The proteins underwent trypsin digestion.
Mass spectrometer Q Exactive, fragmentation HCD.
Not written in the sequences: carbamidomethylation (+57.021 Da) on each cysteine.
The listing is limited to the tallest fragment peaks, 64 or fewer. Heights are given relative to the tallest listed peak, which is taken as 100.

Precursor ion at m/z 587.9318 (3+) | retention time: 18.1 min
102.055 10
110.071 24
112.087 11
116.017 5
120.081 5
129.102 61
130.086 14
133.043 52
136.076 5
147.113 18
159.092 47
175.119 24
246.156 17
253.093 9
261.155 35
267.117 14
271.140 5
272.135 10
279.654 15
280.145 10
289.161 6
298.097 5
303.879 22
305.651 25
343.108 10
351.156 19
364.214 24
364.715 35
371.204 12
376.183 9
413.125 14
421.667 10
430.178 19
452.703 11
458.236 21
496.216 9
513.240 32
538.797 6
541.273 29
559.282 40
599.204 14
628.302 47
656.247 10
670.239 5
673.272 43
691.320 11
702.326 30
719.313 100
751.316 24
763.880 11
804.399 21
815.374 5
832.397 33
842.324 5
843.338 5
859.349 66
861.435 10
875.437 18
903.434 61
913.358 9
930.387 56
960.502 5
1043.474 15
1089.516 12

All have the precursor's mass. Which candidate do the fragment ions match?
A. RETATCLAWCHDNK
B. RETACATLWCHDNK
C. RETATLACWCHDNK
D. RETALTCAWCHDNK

Selected: A, RETATCLAWCHDNK.

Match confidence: 99%
Peak assignments: b6 at 719.313 | y6 at 859.349 | y1-H2O at 129.102 | b8 at 903.434 | y7 at 930.387 | imm. C(cam) at 133.043 | imm. W at 159.092 | y5 at 673.272 | b5 at 559.282 | y2 at 261.155 | b7 at 832.397 | y4 at 513.240 | b5-H2O at 541.273 | b12++ at 751.316 | imm. H at 110.071 | b4 at 458.236 | a7 at 804.399 | y6++ at 430.178 | b6-H2O++ at 351.156 | a8 at 875.437 | y1 at 147.113 | y8 at 1043.474 | y1-NH3 at 130.086 | internal-CHD at 413.125 | internal-WCHD at 599.204 | b9 at 1089.516 | imm. R-NH3 at 112.087 | a6 at 691.320 | y5-NH3 at 656.247 | imm. E at 102.055 | b5++ at 280.145 | y6-NH3++ at 421.667 | y7-NH3 at 913.358 | y4-NH3 at 496.216 | internal-HD at 253.093 | y3 at 376.183 | b5-H2O++ at 271.140 | b7-NH3 at 815.374 | y6-NH3 at 842.324 | internal-CH at 298.097